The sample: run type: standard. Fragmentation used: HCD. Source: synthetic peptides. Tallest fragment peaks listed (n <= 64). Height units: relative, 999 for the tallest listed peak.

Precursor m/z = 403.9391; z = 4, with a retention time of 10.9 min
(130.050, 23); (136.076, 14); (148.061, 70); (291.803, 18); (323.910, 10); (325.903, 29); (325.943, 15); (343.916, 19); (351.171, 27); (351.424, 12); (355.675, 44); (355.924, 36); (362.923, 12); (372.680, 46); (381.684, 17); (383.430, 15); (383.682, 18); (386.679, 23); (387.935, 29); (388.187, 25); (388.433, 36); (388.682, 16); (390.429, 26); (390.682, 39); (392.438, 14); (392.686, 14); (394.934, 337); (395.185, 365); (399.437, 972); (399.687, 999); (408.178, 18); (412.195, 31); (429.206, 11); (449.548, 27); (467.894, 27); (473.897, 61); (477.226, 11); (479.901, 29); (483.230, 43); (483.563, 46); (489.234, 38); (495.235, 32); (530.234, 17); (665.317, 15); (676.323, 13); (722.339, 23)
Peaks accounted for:
y1 148.061
y3 408.178
y5 665.317
y6 722.339
y7(2+) 412.195
y11(3+) 449.548
y12(3+) 495.235
b12(3+) 489.234
y1-H2O 130.050
b6-H2O(2+) 386.679
b9-H2O(2+) 530.234
precursor-H2O(4+) 399.437
precursor-NH3(4+) 399.687
Imm-Y 136.076
Leading candidate: EHERTHTGEKPYE
Confidence in the match: high, 99%
Modified residues: none; Matched intensity: 61%; Bond coverage: 7 of 12; Precursor neutral mass: 1611.727 Da